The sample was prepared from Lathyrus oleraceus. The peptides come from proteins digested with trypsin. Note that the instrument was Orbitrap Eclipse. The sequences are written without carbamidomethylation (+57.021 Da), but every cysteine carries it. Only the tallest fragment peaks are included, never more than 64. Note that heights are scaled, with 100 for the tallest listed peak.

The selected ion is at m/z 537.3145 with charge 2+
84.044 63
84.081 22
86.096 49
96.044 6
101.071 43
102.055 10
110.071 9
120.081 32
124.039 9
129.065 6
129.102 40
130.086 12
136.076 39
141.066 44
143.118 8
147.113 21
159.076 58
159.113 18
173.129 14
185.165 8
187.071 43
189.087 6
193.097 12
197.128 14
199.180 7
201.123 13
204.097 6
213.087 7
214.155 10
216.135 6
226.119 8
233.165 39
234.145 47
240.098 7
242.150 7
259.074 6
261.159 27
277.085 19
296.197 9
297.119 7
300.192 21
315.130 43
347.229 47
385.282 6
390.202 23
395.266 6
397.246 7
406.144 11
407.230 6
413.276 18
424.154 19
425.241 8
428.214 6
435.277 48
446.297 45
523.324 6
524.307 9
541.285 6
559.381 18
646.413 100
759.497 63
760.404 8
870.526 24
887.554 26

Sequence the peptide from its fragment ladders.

The 2+ precursor ion, m/z 537.3145, has neutral mass 1072.614 Da.

y ladder from the C-terminus, baseline water + proton = 19.018:
y1 147.113: +128.095 = K
y2 234.145: +87.032 = S
y3 347.229: +113.084 = L/I
y4 446.297: +99.068 = V
y5 559.381: +113.084 = L/I
y6 646.413: +87.032 = S
y7 759.497: +113.084 = L/I
y8 887.554: +128.057 = Q
Delta mass, final y ion to intact peptide (MH+): 186.07 = maybe W, or A + D, or E + G; order not shown

b series, read from the N-terminus, starting from a proton (1.007):
b? 187.071: +186.064 = maybe W, or A + D, or E + G; order not shown
b? 315.130: +128.059 = Q
b? 428.214: +113.084 = L/I

So far the sequence reads [186.064]QLSLVLSK, with masses in place of the unread parts. Mass does not tell L from I, so L stands for either.

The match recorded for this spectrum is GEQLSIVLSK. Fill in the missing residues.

186.064 Da is GE, whose residues add up to 186.064.
Its calculated mass is 1072.613 Da, and the precursor gives 1072.614.

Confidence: high, 99%
Annotation: y1 (147.113); y2 (234.145); y3 (347.229); y4 (446.297); y5 (559.381); y6 (646.413); y7 (759.497); y8 (887.554); b2 (187.071); b3 (315.130); b4 (428.214); y1-18 (129.102); y1-17 (130.086); y2-18 (216.135); y8-17 (870.526); y8-18^2 (435.277); b3-18 (297.119); a2 (159.076); LS-28 internal (173.129); LS internal (201.123); QL-28 internal (214.155); QL internal (242.150); SIV internal (300.192); LSIV internal (413.276); imm. E-18 (84.044); imm. K-17 (84.081); imm. L/I (86.096); imm. Q (101.071); imm. E (102.055)